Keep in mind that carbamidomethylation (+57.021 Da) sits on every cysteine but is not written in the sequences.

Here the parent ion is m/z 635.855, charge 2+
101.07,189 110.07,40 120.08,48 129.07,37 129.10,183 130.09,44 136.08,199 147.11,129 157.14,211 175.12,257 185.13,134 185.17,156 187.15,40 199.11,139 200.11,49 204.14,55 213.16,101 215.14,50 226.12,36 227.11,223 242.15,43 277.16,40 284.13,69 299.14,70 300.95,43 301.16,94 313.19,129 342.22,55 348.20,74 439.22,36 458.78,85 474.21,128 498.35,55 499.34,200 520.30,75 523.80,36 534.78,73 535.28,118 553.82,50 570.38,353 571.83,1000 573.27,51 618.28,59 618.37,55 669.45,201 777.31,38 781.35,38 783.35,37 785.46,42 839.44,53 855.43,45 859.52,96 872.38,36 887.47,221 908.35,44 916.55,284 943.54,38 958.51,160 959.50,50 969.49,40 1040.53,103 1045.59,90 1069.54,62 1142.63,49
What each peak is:
* 147.11 = y1
* 439.22 = y3
* 887.47 = y7
* 958.51 = y8
* 185.13 = b2
* 313.19 = b3
* 129.10 = y1-18
* 130.09 = y1-17
* 535.28 = y4-17
* 1069.54 = y9-17
* 534.78 = y9-18^2
* 157.14 = a2
* 101.07 = imm(Q)
* 110.07 = imm(H)
* 136.08 = imm(Y)
Top candidate: ALQAPTHLYEK, probability 99%
Theoretical neutral mass: 1269.6717 Da
Backbone bonds with an ion: 5 of 10
Source protein: NH(3)-dependent NAD(+) synthetase (nadE, A0AAW9K926)
Organism: Carnobacterium maltaromaticum
Measured neutral mass: 1269.695 Da
Order not fixed by the main ion series: A1-L2, P5-L8, Y9-E10

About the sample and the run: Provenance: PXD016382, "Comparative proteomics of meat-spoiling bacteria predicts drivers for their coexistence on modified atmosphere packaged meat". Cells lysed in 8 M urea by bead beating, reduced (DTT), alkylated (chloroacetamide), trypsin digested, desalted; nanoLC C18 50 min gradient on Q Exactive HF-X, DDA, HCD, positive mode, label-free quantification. Conditions of this sample: material: bacterial cells; medium: meat simulation medium; time: exponential growth phase. Proteolytic enzyme: trypsin. Fragmentation: HCD; instrument: Q Exactive HF-X.